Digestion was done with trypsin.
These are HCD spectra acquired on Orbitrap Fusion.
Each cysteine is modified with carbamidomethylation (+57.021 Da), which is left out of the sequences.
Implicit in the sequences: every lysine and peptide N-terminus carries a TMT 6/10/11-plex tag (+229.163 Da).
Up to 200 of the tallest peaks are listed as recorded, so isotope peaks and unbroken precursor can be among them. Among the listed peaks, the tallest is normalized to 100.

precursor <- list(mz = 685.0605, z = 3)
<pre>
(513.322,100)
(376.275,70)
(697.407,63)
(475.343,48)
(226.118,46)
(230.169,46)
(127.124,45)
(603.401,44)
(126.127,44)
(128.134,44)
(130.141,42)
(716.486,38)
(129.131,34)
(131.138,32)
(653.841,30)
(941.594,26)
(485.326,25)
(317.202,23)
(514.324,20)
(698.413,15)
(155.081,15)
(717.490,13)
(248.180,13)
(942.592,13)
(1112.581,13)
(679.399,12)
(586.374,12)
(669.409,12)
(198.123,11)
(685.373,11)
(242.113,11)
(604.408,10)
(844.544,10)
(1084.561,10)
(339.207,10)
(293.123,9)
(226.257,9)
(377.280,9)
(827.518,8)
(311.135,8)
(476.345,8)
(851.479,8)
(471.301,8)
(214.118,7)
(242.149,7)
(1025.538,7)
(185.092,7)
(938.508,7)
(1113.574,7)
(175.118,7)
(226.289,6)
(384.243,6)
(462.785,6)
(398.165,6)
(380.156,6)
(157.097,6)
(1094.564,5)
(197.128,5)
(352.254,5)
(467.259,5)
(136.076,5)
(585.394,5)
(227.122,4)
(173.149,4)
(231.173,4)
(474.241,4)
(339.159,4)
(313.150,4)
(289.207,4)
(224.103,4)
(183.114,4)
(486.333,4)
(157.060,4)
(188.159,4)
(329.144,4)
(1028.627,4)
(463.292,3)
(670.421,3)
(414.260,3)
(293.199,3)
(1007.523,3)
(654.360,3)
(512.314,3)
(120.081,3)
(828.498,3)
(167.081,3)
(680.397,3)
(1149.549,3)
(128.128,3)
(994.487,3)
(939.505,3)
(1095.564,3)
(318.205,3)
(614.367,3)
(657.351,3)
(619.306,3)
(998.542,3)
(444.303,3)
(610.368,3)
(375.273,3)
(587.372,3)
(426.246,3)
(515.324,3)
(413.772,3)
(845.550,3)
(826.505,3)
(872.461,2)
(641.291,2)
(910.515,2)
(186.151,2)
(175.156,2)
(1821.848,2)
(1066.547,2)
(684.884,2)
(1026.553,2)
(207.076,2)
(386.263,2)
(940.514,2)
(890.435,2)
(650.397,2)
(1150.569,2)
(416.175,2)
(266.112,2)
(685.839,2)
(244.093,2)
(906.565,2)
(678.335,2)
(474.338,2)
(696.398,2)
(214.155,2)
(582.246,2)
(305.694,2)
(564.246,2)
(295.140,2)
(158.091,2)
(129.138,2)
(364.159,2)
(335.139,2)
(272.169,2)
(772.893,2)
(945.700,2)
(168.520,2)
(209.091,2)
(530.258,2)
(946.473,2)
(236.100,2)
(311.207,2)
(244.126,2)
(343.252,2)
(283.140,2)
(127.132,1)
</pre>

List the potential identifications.
SPVPSPGSSSPQLQVK
Est. probability: 0.99
Also possible: -

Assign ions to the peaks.
  126.127 tag reporter
  127.124 tag reporter
  127.132 tag reporter
  128.128 tag reporter
  128.134 tag reporter
  129.131 tag reporter
  129.138 tag reporter
  130.141 tag reporter
  131.138 tag reporter
  155.081 internal PG
  157.097 internal PS-28
  167.081 internal PS-18
  185.092 internal PS
  197.128 internal PV
  198.123 internal PQ-28
  214.155 internal QL-28
  224.103 internal SPG-18
  226.118 internal PQ
  227.122 internal PQ M+1
  230.169 tag ion
  231.173 tag ion M+1
  242.113 internal SPG
  242.149 internal QL
  289.207 a1
  295.140 internal SPQ-18
  313.150 internal SPQ
  317.202 b1
  318.205 b1 M+1
  329.144 internal SPGS
  376.275 y1
  377.280 y1 M+1
  386.263 a2
  416.175 internal PGSSS
  462.785 y6-17^2
  467.259 internal PQLQ
  471.301 y6^2
  475.343 y2
  476.345 y2 M+1
  485.326 a3
  486.333 a3 M+1
  513.322 b3
  514.324 b3 M+1
  515.324 b3 M+2
  585.394 y3-18
  586.374 y3-17
  603.401 y3
  604.408 y3 M+1
  610.368 b4
  669.409 a5
  679.399 b5-18
  680.397 b5-18 M+1
  697.407 b5
  698.413 b5 M+1
  716.486 y4
  717.490 y4 M+1
  827.518 y5-17
  844.544 y5
  845.550 y5 M+1
  851.479 b7
  910.515 a8
  938.508 b8
  939.505 b8 M+1
  940.514 b8 M+2
  941.594 y6
  942.592 y6 M+1
  1007.523 b9-18
  1025.538 b9
  1028.627 y7
  1094.564 b10-18
  1095.564 b10-18 M+1
  1112.581 b10